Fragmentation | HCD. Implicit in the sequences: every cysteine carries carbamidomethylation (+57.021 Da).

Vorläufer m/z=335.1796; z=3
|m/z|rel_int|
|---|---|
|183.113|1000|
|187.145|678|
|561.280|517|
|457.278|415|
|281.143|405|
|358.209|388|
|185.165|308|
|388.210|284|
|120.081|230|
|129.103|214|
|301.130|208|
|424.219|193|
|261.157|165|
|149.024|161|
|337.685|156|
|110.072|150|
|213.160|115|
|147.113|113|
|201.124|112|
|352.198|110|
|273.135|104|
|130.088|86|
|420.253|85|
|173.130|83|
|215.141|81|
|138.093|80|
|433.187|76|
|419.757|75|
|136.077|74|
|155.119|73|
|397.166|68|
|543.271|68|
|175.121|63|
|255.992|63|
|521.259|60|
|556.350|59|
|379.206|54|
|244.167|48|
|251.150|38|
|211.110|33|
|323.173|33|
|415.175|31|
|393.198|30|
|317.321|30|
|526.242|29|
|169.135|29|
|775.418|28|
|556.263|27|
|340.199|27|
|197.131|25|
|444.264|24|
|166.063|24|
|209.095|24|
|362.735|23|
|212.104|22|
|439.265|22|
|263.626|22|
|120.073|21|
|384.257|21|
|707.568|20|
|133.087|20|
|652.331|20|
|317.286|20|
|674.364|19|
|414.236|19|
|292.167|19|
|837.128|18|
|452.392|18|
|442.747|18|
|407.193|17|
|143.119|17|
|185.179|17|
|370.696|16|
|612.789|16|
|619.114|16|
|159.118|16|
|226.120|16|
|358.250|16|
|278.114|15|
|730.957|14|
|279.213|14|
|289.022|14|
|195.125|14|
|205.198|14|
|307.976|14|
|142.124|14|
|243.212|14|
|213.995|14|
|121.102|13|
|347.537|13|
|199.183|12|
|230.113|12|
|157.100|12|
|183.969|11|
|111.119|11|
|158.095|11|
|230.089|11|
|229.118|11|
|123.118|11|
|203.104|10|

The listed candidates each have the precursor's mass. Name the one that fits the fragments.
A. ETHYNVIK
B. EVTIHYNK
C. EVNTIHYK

Option: B; peptide: EVTIHYNK. Matched b and y ions: 1 for A, 10 for B and 4 for C.

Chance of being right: 0.99
Matched peaks: y1 = 147.113 | y2 = 261.157 | y3 = 424.219 | y4 = 561.280 | y4 2+ = 281.143 | y5 = 674.364 | y5 2+ = 337.685 | y6 = 775.418 | y6 2+ = 388.210 | y7 3+ = 292.167 | b2 = 229.118 | y1-H2O = 129.103 | y1-NH3 = 130.088 | y3-NH3 = 407.193 | y4-H2O = 543.271 | y6-H2O 2+ = 379.206 | b2-H2O = 211.110 | a2 = 201.124 | int TIH = 352.198 | int HYN = 415.175 | Imm-H = 110.072 | Imm-Y = 136.077